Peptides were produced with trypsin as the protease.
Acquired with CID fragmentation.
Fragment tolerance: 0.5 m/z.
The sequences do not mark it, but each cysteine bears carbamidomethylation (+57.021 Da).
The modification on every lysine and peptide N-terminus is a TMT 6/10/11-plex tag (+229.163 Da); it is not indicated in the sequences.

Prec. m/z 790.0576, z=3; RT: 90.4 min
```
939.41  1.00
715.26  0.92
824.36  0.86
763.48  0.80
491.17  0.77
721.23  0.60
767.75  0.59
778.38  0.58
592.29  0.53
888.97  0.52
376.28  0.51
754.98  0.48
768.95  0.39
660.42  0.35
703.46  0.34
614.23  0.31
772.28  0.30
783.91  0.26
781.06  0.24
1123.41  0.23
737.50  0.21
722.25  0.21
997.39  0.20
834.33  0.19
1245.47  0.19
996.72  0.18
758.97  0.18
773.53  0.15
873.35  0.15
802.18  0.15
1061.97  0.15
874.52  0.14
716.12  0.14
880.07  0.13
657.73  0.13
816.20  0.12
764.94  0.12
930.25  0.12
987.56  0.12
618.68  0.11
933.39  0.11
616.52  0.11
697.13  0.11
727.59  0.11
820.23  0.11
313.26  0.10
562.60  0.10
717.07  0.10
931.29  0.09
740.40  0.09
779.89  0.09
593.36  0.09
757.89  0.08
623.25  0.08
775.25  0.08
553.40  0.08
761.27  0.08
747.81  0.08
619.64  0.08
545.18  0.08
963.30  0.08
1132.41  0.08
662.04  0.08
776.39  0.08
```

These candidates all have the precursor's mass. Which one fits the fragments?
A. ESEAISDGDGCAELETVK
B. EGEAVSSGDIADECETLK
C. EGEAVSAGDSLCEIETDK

Option C: EGEAVSAGDSLCEIETDK.

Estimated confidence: confident, 99%
Assigned peaks: 939.41 (b16(2+)) | 715.26 (b5) | 824.36 (b14(2+)) | 491.17 (y2) | 721.23 (y4) | 767.75 (b13(2+)) | 592.29 (y3) | 888.97 (b15(2+)) | 376.28 (y1) | 703.46 (b12(2+)) | 614.23 (b11-H2O(2+)) | 1123.41 (y7) | 722.25 (y4 isotope) | 834.33 (y5) | 1245.47 (b11) | 873.35 (b7) | 802.18 (b6) | 716.12 (b5 isotope) | 930.25 (b8 or b16-H2O(2+)) | 618.68 (y8(2+)) | 593.36 (y3 isotope) | 623.25 (b11(2+)) | 545.18 (b3) | 963.30 (y6) | 1132.41 (b10) | 662.04 (y9(2+))